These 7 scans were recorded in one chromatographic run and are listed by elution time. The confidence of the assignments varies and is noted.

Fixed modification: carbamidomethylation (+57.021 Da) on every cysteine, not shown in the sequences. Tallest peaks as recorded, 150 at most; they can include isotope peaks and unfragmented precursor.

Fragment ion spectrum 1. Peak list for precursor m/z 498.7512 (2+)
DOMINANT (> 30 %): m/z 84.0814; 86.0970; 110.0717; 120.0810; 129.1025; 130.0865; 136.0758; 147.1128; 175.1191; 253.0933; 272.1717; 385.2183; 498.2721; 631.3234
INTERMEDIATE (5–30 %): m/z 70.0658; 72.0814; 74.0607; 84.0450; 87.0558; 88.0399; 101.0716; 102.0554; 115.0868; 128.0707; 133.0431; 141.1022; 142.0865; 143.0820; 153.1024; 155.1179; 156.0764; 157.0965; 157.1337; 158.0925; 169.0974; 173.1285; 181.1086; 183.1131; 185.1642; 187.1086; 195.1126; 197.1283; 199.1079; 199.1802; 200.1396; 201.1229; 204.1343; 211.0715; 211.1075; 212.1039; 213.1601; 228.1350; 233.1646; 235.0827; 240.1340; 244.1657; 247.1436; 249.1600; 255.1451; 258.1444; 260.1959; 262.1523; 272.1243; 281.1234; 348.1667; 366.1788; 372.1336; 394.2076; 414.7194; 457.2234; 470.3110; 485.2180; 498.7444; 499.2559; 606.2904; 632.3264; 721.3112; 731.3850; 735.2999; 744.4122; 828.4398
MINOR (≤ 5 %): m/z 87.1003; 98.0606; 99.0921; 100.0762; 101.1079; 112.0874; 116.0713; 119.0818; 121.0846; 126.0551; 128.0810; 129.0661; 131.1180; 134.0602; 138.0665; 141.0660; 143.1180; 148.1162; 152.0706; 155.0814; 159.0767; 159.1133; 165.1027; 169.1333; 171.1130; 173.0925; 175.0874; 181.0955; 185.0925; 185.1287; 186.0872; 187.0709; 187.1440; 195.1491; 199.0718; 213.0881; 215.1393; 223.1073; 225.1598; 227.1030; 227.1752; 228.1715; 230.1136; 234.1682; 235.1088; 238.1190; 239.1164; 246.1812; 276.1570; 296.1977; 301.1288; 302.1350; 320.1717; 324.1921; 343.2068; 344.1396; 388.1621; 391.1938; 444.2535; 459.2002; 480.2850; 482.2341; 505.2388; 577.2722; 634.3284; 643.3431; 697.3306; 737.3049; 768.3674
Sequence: HDIPGGCIK, probability 95%
Labelled peaks:
70.0658	immonium P
84.0814	immonium K-NH3
86.0970	immonium L/I
87.1003	immonium L/I 13C
88.0399	immonium D
101.1079	immonium K
110.0717	immonium H
129.1025	y1-H2O
130.0865	y1-NH3
133.0431	immonium C(cam)
147.1128	y1
148.1162	y1 13C
212.1039	internal PGG
235.0827	b2-H2O
253.0933	b2
260.1959	y2
348.1667	b3-H2O
366.1788	b3
372.1336	internal PGGC
388.1621	internal GGCI
485.2180	internal PGGCI
577.2722	b6
631.3234	y6
632.3264	y6 13C
737.3049	b7
744.4122	y7

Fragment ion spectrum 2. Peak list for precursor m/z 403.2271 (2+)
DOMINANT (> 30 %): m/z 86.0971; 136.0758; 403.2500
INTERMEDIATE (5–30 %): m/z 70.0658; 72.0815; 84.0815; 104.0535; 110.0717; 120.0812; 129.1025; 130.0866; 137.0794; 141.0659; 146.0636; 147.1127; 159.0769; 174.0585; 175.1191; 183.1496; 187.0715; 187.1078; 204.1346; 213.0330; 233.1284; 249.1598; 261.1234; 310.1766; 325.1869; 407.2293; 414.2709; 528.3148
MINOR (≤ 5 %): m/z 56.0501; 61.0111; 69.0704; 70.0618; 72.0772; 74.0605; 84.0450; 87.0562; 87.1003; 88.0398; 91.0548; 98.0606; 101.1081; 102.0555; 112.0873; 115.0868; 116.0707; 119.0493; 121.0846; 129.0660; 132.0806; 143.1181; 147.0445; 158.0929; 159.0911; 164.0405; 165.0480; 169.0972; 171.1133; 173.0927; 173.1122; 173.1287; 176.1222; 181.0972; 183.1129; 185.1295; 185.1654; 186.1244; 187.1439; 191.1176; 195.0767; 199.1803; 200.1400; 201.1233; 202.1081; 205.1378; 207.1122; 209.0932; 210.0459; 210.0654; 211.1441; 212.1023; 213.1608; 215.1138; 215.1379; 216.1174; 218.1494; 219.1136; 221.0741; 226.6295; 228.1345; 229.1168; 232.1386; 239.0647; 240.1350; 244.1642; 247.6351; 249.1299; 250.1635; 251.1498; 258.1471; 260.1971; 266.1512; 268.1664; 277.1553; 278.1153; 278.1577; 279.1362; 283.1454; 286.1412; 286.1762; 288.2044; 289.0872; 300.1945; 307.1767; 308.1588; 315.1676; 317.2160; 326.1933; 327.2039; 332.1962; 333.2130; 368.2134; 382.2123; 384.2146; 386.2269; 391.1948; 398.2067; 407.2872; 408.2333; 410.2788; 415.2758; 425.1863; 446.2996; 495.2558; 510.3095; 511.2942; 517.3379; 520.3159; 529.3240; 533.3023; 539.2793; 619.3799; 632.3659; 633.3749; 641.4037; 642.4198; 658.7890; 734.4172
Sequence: ADVLPYK, probability 55%; alternatively something unlisted, probability 45%
Labelled peaks:
70.0658	immonium P
72.0815	immonium V
84.0815	immonium K-NH3
86.0971	immonium L/I
87.1003	immonium L/I 13C
88.0398	immonium D
101.1081	immonium K
129.1025	y1-H2O
130.0866	y1-NH3
136.0758	immonium Y
137.0794	immonium Y 13C
147.1127	y1
159.0769	a2
183.1496	internal LP-CO
185.1654	internal VL-CO
187.0715	b2
211.1441	internal LP
213.1608	internal VL
233.1284	internal PY-CO
258.1471	a3
261.1234	internal PY
286.1412	b3
310.1766	y2
407.2293	y3
408.2333	y3 13C
520.3159	y4
619.3799	y5

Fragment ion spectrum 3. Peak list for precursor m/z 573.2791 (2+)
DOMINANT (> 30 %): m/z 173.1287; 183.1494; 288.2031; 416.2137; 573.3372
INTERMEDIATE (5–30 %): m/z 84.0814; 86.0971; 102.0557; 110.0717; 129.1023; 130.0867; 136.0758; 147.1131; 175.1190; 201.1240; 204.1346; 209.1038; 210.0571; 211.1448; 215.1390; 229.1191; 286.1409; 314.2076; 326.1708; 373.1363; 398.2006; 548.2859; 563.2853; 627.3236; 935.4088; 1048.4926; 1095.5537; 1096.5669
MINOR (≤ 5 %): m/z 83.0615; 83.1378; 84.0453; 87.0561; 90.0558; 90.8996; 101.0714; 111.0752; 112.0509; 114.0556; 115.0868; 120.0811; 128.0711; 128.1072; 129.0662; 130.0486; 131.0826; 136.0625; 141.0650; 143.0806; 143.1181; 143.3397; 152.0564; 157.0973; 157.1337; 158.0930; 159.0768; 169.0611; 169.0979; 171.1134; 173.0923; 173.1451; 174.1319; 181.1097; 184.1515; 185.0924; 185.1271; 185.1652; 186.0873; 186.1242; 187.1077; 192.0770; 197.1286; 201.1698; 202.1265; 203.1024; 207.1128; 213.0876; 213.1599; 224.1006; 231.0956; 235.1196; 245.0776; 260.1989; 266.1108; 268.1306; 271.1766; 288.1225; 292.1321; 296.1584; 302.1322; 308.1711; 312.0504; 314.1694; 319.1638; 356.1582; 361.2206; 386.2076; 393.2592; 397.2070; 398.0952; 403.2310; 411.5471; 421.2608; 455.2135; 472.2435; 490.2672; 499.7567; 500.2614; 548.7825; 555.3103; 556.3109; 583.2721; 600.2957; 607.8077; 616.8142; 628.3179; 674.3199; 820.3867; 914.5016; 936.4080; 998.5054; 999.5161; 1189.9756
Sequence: PIDEQFPDGK, probability 99%
Labelled peaks:
84.0453	immonium E-H2O
84.0814	immonium K-NH3
86.0971	immonium L/I
101.0714	immonium Q
102.0557	immonium E
120.0811	immonium F
129.1023	y1-H2O
130.0867	y1-NH3
147.1131	y1
183.1494	a2
184.1515	a2 13C
186.1242	y2-H2O
187.1077	y2-NH3
204.1346	y2
211.1448	b2
302.1322	y3-NH3
319.1638	y3
326.1708	b3
373.1363	internal DEQ
398.2006	y4-H2O
416.2137	y4
455.2135	b4
563.2853	y5
583.2721	b5
674.3199	y6-NH3
820.3867	y7
935.4088	y8
936.4080	y8 13C
1048.4926	y9

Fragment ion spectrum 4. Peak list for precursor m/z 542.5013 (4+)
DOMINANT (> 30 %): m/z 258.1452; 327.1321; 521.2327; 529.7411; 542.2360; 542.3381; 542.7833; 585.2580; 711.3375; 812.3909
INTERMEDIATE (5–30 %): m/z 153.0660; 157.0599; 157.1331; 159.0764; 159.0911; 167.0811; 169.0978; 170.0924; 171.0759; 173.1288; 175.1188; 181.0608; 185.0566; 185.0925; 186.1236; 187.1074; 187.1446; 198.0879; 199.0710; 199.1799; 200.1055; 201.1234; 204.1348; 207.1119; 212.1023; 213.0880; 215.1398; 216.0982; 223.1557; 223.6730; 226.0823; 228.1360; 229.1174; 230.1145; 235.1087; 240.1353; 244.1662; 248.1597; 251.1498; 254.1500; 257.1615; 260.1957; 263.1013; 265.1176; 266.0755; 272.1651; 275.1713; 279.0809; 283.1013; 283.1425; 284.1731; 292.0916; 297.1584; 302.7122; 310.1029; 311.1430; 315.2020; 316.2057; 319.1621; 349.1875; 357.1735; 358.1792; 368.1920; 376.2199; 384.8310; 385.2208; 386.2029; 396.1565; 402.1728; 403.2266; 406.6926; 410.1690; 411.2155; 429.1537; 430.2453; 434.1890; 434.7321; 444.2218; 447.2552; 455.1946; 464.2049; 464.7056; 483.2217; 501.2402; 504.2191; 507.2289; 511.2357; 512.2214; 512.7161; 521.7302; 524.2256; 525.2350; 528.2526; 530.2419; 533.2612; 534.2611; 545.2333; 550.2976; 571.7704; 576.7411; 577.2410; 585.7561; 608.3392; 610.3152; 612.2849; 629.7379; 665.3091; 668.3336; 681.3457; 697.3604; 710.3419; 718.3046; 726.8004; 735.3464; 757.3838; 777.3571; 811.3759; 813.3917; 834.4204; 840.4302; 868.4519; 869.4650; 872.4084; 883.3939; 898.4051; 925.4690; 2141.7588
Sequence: QRQDHFDNQNADFFQQK selected as M+1, probability 99%
Labelled peaks:
257.1615	y2-H2O
258.1452	y2-NH3
275.1713	y2
349.1875	y5(2+)
385.2208	y3-H2O
386.2029	y3-NH3
403.2266	y3
406.6926	b6(2+)
410.1690	internal DFF
455.1946	b7-H2O(2+)
464.2049	b7(2+)
464.7056	b7(2+) 13C
512.2214	b8-H2O(2+)
512.7161	b8-NH3(2+)
521.2327	b8(2+)
521.7302	b8(2+) 13C
528.2526	b4
550.2976	y4
576.7411	b9-NH3(2+)
577.2410	b9-NH3(2+) 13C
585.2580	b9(2+)
585.7561	b9(2+) 13C
665.3091	b5
697.3604	y5
726.8004	b12-NH3(2+)

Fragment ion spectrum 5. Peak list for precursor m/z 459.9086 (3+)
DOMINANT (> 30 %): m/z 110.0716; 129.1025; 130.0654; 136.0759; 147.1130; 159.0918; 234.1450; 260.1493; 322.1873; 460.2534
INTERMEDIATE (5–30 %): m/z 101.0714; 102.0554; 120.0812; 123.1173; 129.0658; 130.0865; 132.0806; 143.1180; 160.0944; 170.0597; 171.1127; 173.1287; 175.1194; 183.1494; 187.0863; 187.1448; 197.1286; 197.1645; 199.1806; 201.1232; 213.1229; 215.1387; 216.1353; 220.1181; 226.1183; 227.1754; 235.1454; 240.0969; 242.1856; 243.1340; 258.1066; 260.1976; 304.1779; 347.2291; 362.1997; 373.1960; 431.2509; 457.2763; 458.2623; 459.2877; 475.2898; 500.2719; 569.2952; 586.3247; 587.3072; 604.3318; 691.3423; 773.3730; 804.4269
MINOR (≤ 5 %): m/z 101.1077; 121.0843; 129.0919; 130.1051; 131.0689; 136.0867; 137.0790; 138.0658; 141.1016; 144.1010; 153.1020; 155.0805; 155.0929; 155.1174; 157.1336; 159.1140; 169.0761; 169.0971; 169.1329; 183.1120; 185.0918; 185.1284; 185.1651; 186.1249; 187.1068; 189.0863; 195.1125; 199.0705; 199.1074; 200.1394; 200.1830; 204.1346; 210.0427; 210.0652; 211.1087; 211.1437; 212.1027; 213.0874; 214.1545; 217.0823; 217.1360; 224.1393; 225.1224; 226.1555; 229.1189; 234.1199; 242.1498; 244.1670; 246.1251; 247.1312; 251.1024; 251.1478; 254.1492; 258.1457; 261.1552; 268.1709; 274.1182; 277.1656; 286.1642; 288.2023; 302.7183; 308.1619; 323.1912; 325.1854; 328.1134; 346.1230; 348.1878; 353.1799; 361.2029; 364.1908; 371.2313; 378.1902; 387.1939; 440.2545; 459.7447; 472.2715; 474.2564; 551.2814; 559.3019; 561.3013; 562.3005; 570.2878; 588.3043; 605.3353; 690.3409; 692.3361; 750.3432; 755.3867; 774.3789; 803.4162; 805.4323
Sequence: KLEESWEQLSK selected as M+1, probability 99%
Labelled peaks:
101.0714	immonium Q
101.1077	a1
102.0554	immonium E
129.1025	y1-H2O
130.0865	y1-NH3
130.1051	y1-H2O 13C
147.1130	y1
159.0918	immonium W
160.0944	immonium W 13C
216.1353	y2-H2O
234.1450	y2
242.1856	b2
328.1134	internal EES-H2O
346.1230	internal EES
347.2291	y3
371.2313	b3
378.1902	b6-H2O(2+)
387.1939	b6(2+)
457.2763	y4-H2O
458.2623	y4-NH3
475.2898	y4
500.2719	b4
569.2952	b5-H2O
570.2878	b5-NH3
586.3247	y5-H2O
587.3072	b5
604.3318	y5
605.3353	y5 13C
755.3867	b6-H2O
773.3730	b6
774.3789	b6 13C

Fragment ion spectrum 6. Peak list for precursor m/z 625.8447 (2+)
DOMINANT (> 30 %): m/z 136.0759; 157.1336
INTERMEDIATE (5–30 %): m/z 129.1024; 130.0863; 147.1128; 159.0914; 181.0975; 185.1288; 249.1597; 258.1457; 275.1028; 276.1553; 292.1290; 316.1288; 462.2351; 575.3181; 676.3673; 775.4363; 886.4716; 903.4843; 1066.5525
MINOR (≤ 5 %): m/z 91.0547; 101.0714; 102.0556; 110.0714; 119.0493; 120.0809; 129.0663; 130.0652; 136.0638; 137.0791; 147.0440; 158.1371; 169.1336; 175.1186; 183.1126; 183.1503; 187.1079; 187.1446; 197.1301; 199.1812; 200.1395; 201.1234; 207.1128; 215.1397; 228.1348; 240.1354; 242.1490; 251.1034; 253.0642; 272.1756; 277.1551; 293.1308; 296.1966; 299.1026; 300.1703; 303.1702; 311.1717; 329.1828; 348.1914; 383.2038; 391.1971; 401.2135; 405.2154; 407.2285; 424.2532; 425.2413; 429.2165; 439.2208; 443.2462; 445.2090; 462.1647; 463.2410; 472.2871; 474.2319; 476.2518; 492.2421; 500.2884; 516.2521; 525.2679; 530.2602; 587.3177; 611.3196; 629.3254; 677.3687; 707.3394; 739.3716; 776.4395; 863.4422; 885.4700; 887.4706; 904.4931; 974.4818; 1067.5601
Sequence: ALYQVTIWEK, probability 99%
Labelled peaks:
101.0714	immonium Q
102.0556	immonium E
129.1024	y1-H2O
130.0863	y1-NH3
136.0759	immonium Y
137.0791	immonium Y 13C
147.1128	y1
157.1336	a2
158.1371	a2 13C
159.0914	immonium W
183.1126	internal VT-H2O
185.1288	b2
187.1446	internal TI-CO
197.1301	internal TI-H2O
200.1395	internal QV-CO
201.1234	internal VT
215.1397	internal TI
228.1348	internal QV
249.1597	internal LY-CO
258.1457	y2-H2O
272.1756	internal IW-CO
276.1553	y2
277.1551	internal LY
292.1290	internal YQ
293.1308	internal YQ 13C
300.1703	internal IW
311.1717	internal QVT-H2O
316.1288	internal WE
329.1828	internal QVT
348.1914	b3
391.1971	internal YQV
405.2154	internal LYQ
429.2165	internal IWE
443.2462	y7-H2O(2+)
445.2090	y3-NH3
462.2351	y3
463.2410	y3 13C
476.2518	b4
492.2421	internal YQVT
500.2884	internal VTIW
525.2679	y8-NH3(2+)
530.2602	internal TIWE
575.3181	b5
676.3673	b6
677.3687	b6 13C
775.4363	y6
776.4395	y6 13C
886.4716	y7-NH3
887.4706	y7-NH3 13C
1066.5525	y8
1067.5601	y8 13C

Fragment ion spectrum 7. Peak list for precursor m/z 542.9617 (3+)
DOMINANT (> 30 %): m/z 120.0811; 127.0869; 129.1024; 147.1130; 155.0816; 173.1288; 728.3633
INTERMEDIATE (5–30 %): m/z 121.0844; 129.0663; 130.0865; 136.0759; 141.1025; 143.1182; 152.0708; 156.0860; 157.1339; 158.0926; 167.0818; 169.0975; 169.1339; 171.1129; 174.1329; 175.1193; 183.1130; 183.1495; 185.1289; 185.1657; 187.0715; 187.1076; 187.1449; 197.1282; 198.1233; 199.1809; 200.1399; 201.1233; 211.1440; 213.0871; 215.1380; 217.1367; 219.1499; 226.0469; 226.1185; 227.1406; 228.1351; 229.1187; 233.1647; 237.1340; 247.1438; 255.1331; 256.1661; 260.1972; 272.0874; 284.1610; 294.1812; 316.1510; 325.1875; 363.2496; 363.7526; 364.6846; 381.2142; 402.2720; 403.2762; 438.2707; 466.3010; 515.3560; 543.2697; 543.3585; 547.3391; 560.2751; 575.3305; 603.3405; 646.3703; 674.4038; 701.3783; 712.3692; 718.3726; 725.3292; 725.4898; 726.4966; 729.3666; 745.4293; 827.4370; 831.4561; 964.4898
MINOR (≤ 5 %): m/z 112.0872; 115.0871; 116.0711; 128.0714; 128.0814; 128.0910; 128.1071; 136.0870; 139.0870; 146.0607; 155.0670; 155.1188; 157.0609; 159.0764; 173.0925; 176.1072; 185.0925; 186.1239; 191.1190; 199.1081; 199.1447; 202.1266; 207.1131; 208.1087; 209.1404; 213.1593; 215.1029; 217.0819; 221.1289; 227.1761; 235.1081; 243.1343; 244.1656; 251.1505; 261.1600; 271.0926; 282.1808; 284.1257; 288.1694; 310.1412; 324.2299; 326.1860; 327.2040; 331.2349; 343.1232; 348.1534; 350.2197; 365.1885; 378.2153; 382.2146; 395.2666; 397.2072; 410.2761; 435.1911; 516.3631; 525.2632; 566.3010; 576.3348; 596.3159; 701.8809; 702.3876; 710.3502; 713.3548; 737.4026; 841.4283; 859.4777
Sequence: GPAPLNLHVP[+15.9949]AYSFK, probability 60%; alternatively something unlisted, probability 40%
Labelled peaks:
120.0811	immonium F
121.0844	immonium F 13C
127.0869	a2
128.0910	a2 13C
129.1024	y1-H2O
130.0865	y1-NH3
136.0759	immonium Y
147.1130	y1
155.0816	b2
156.0860	b2 13C
198.1233	a3
208.1087	b3-H2O
226.1185	b3
282.1808	internal APL
284.1610	internal VP[+15.9949]A
294.1812	y2
325.1875	internal PLN
348.1534	internal P[+15.9949]AY
350.2197	internal LHV
364.6846	y6(2+)
365.1885	y6(2+) 13C
381.2142	y3
382.2146	y3 13C
435.1911	internal P[+15.9949]AYS
438.2707	internal PLNL
575.3305	internal PLNLH
576.3348	internal PLNLH 13C
596.3159	y10(2+)
674.4038	internal PLNLHV
701.3783	y12(2+)
701.8809	y12(2+) 13C
702.3876	y12(2+) 13C2
710.3502	y6-H2O
728.3633	y6
729.3666	y6 13C
827.4370	y7
964.4898	y8

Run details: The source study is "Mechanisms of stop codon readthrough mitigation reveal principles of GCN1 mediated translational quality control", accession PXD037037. Organisms in this study: Caenorhabditis elegans and Homo sapiens. Cleaved with trypsin. The spectra come from Q Exactive HF, and fragmentation was by HCD.